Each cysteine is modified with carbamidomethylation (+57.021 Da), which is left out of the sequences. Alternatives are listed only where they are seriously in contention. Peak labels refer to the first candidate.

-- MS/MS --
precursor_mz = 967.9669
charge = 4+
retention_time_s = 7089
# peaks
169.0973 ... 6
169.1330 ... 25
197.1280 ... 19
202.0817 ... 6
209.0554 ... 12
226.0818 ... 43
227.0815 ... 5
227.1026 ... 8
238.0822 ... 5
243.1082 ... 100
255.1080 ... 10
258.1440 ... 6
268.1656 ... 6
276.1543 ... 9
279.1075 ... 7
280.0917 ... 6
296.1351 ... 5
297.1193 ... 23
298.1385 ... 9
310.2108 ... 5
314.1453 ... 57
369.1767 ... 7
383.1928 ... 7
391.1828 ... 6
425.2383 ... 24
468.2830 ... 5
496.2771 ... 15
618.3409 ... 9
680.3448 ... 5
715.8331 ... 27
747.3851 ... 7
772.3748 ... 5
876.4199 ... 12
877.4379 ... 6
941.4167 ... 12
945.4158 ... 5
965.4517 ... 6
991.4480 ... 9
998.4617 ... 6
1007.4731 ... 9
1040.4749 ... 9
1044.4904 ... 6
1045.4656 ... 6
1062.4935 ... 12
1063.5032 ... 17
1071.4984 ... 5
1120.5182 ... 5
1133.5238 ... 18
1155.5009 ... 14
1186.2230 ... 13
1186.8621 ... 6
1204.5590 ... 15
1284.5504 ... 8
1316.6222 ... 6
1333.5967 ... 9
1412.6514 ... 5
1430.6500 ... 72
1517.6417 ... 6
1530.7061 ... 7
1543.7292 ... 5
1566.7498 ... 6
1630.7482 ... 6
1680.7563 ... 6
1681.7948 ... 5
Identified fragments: int AP = 169.0973, int PV-CO = 169.1330, int PV = 197.1280, int SN = 202.0817, b_2-NH3 = 226.0818, int PE = 227.1026, b_2 = 243.1082, y_2-H2O = 258.1440, int APV = 268.1656, y_2 = 276.1543, b_3-H2O = 296.1351, b_3-NH3 = 297.1193, int PEA = 298.1385, int PVL = 310.2108, b_3 = 314.1453, int PEAA = 369.1767, y_3 = 391.1828, int PVLD = 425.2383, int PVLDA = 496.2771, y_5 = 618.3409, int PFANHL = 680.3448, y_13++ = 715.8331, y_6 = 747.3851, y_14++ = 772.3748, y_7 = 876.4199, y_8 = 991.4480, y_30+++ = 1044.4904, y_9-NH3 = 1045.4656, y_9 = 1062.4935, y_32+++ = 1120.5182, y_10 = 1133.5238, y_11 = 1204.5590, y_12 = 1333.5967, y_13-H2O = 1412.6514, y_13 = 1430.6500, y_29++ = 1530.7061, y_14 = 1543.7292, b_33-NH3++ = 1681.7948
Potential peptides:
1) NQAPVLDAPFANHLGNGYSASSNLPEAAADEEKVDEK - fairly high, 90%
Modified residues: none
Share of listed intensity explained: 75%
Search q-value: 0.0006

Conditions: organism=Arabidopsis thaliana. Proteolysis: trypsin.